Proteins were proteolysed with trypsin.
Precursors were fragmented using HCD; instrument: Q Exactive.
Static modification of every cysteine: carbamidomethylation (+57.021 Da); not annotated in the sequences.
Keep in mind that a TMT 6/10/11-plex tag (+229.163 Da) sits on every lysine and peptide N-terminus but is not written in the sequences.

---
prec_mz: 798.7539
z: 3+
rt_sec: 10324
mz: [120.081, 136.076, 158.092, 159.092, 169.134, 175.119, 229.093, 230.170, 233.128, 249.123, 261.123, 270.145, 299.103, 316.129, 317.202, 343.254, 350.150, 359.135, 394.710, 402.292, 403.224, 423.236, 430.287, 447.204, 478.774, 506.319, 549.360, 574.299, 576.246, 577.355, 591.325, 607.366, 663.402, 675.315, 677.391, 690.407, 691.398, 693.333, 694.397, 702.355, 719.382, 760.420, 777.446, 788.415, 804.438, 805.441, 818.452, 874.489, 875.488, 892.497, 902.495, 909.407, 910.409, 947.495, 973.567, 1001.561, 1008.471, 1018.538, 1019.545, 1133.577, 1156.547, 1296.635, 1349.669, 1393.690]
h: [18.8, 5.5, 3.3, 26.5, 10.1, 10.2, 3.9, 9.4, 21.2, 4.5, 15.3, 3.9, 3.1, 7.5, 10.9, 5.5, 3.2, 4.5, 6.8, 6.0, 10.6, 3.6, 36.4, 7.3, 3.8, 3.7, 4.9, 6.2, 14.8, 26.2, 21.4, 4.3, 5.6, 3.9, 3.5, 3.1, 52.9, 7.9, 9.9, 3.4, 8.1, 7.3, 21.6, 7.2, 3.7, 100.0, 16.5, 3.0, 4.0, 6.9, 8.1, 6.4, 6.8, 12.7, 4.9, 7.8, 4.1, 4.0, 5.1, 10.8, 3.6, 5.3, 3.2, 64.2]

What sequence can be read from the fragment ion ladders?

A neutral mass of 2393.240 Da follows from the precursor at m/z 798.7539 with charge 3+.

y ions read from the C-terminal end; the starting point is water plus a proton (19.018):
y1 175.119: +156.101 = R
y3 423.236: +248.117 = a gap consistent with F + T
y5 591.325: +168.089 = a gap consistent with A + P
y6 719.382: +128.057 = Q
y7 818.452: +99.070 = V
y8 947.495: +129.043 = E
y9 1133.577: +186.082 = W
y10 1296.635: +163.058 = Y
y11 1393.690: +97.055 = P
Taking the last y ion from MH+ leaves 1000.56 = residues left unassigned

b fragments, read from the N-terminus, starting with one proton (1.007):
b1 317.202: +316.195 = S with the terminal +229.16
b2 430.287: +113.085 = L/I
b3 577.355: +147.068 = F
b4 691.398: +114.043 = N
b5 805.441: +114.043 = N
b6 902.495: +97.054 = P
b7 1001.561: +99.066 = V

Result: SLFNNPVPYWEVQ(168.089 Da)(248.117 Da)R, incomplete where a mass is shown. L stands for leucine or isoleucine, which have the same mass.

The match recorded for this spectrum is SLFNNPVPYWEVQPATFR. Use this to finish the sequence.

The gap of 168.089 is PA, calculated 168.090.
The gap of 248.117 is TF, calculated 248.116.
Peptide mass: 2393.237 Da (calculated).

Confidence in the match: very strong
Ion assignments:
y_1 175.119
y_3 423.236
y_5 591.325
y_6 719.382
y_7 818.452
y_8 947.495
y_9 1133.577
y_10 1296.635
y_11 1393.690
b_1 317.202
b_2 430.287
b_3 577.355
b_4 691.398
b_5 805.441
b_6 902.495
b_7 1001.561
y_1-NH3 158.092
y_5-NH3 574.299
y_6-NH3 702.355
b_5-NH3 788.415
a_2 402.292
a_3 549.360
a_4 663.402
a_5 777.446
a_7 973.567
internal NN 229.093
internal PY-CO 233.128
internal TF 249.123
internal PY 261.123
internal PAT 270.145
internal WE 316.129
internal YW 350.150
internal PYW 447.204
internal PYWE 576.246
internal PYWEV 675.315
imm. F 120.081
imm. Y 136.076
imm. W 159.092
whole tag 230.170